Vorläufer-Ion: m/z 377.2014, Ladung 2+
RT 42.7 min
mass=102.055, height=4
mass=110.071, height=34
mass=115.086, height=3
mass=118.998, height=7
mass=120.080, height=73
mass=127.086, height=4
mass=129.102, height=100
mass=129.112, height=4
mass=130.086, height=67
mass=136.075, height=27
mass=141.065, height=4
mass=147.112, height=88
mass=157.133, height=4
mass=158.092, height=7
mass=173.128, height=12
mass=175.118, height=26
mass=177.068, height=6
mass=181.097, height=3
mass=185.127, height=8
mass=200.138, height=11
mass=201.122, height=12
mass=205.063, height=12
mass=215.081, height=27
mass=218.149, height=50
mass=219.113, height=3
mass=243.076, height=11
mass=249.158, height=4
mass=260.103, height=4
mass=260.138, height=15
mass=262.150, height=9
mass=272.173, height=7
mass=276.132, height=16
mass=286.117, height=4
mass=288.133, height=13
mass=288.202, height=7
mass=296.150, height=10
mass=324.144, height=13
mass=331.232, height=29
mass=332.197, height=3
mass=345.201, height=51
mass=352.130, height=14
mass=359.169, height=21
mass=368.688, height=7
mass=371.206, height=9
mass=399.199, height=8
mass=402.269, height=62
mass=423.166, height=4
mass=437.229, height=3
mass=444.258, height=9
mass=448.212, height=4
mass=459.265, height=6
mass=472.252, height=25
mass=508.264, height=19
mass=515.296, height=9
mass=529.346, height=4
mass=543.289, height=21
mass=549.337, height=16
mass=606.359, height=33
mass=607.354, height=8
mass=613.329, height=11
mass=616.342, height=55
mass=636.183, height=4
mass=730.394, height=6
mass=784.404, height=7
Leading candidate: M[+15.9949]GFALAK, 99%
Modified residues: oxidation on M1
Chemical formula: C34H56N8O9S
Calculated monoisotopic mass: 752.3891 Da
Intensity explained: 65%
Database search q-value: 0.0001
Protein match: Coenzyme A biosynthesis bifunctional protein CoaBC (coaBC, Q9KVD1)
Residues: 216-222
Neutral mass: 752.388 Da
Annotation:
mass=102.055, height=4 = none
mass=110.071, height=34 = none
mass=115.086, height=3 = none
mass=118.998, height=7 = none
mass=120.080, height=73 = Imm-F
mass=127.086, height=4 = none
mass=129.102, height=100 = y1-H2O+
mass=129.112, height=4 = none
mass=130.086, height=67 = y1-NH3+
mass=136.075, height=27 = none
mass=141.065, height=4 = b2-CH4SO+
mass=147.112, height=88 = y1+
mass=157.133, height=4 = internal AL-CO
mass=158.092, height=7 = none
mass=173.128, height=12 = none
mass=175.118, height=26 = none
mass=177.068, height=6 = a2+
mass=181.097, height=3 = none
mass=185.127, height=8 = internal AL
mass=200.138, height=11 = y2-H2O+
mass=201.122, height=12 = y2-NH3+
mass=205.063, height=12 = b2+
mass=215.081, height=27 = none
mass=218.149, height=50 = y2+
mass=219.113, height=3 = internal FA
mass=243.076, height=11 = none
mass=249.158, height=4 = none
mass=260.103, height=4 = none
mass=260.138, height=15 = none
mass=262.150, height=9 = none
mass=272.173, height=7 = none
mass=276.132, height=16 = internal GFA
mass=286.117, height=4 = none
mass=288.133, height=13 = b3-CH4SO+
mass=288.202, height=7 = none
mass=296.150, height=10 = none
mass=324.144, height=13 = none
mass=331.232, height=29 = y3+
mass=332.197, height=3 = internal FAL
mass=345.201, height=51 = parent-CH4SO++
mass=352.130, height=14 = b3+
mass=359.169, height=21 = b4-CH4SO+
mass=368.688, height=7 = parent-NH3++
mass=371.206, height=9 = none
mass=399.199, height=8 = none
mass=402.269, height=62 = y4+
mass=423.166, height=4 = b4+
mass=437.229, height=3 = none
mass=444.258, height=9 = none
mass=448.212, height=4 = none
mass=459.265, height=6 = none
mass=472.252, height=25 = b5-CH4SO+
mass=508.264, height=19 = none
mass=515.296, height=9 = none
mass=529.346, height=4 = none
mass=543.289, height=21 = b6-CH4SO+
mass=549.337, height=16 = y5+
mass=606.359, height=33 = y6+
mass=607.354, height=8 = none
mass=613.329, height=11 = none
mass=616.342, height=55 = none
mass=636.183, height=4 = none
mass=730.394, height=6 = none
mass=784.404, height=7 = none

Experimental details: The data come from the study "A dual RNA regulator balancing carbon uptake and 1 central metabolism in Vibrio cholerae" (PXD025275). The analysed material came from Vibrio cholerae O1 biovar El Tor str. N16961. Recorded for this sample: material: cell lysate immunoprecipitate; genotype: wild type with SPA-tagged vcdP over-expression plasmid; treatment: anti-FLAG pull-down; medium: LB; time: mid-log phase. Proteins were digested with trypsin. Fragmentation was carried out by HCD, with Q Exactive Plus as the instrument.